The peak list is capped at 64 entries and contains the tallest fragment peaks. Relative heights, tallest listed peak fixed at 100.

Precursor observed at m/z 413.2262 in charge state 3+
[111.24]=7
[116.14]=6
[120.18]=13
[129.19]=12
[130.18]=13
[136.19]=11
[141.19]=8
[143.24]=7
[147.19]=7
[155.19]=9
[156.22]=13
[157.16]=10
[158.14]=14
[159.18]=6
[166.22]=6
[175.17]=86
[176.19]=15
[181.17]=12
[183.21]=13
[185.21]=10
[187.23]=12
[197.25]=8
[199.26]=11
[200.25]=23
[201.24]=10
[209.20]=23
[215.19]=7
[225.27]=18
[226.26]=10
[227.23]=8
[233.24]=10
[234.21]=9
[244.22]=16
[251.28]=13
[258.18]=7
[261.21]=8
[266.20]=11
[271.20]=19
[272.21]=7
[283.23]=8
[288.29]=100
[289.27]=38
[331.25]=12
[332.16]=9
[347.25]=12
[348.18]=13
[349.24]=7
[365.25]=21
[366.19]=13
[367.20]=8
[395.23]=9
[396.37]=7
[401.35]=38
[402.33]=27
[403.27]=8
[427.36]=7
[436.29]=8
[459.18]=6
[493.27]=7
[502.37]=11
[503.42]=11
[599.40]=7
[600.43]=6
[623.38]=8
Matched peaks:
| m/z | ion |
|---|---|
| 175.17 | y1+ |
| 288.29 | y2+ |
| 401.35 | y3+ |
| 502.37 | y4+ |
| 365.25 | b3+ |
| 183.21 | b3++ |
| 436.29 | b4+ |
| 493.27 | b5+ |
| 158.14 | y1-NH3+ |
| 271.20 | y2-NH3+ |
| 347.25 | b3-H2O+ |
| 348.18 | b3-NH3+ |
| 200.25 | a2+ |
Possible peptides:
* NLHAGENTIIR | 0.99
Mods: none
Monoisotopic mass: 1236.6575 Da
Protein match: Hexamerin 110 (Hex110, A0A7M6UMR7)
Residues: 568-578
Measured neutral mass: 1236.657 Da
Peptide ends: one end was not made by the enzyme
Residues the ladder does not order: N1-H3, E6-N7

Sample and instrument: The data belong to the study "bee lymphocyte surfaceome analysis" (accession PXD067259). The sample was sourced from Apis mellifera. Enzyme used for proteolysis: trypsin. MS/MS on Orbitrap Exploris 240, fragmentation by HCD. Fragment tolerance: 0.5 m/z.